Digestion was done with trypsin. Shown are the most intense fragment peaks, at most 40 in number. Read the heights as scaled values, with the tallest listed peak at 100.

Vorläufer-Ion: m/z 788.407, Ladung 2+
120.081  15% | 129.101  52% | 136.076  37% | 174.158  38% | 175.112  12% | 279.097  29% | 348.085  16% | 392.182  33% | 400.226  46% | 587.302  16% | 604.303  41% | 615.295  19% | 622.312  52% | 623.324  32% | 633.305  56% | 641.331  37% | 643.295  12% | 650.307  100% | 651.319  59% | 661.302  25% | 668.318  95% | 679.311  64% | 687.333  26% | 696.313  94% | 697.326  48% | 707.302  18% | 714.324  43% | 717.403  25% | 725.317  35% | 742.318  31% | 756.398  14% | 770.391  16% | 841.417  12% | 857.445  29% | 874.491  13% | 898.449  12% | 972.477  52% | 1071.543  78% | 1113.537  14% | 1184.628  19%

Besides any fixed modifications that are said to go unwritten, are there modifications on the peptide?
Nope.

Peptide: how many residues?
Its length is 13 residues.

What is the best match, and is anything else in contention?
YDLIVDTLQDPQR
Match probability: 99%

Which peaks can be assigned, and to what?
136.076 immonium Y
279.097 b2+
392.182 b3+
400.226 y3+
756.398 y6+
857.445 y7+
972.477 y8+
1071.543 y9+
1184.628 y10+

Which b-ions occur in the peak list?
b2 and b3.

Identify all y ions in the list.
y3, y6, y7, y8, y9 and y10.

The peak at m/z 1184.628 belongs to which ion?
m/z 1184.628 is assigned as y10+, that is, the last 10 residues (IVDTLQDPQR), charge 1+.

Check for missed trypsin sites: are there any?
Zero.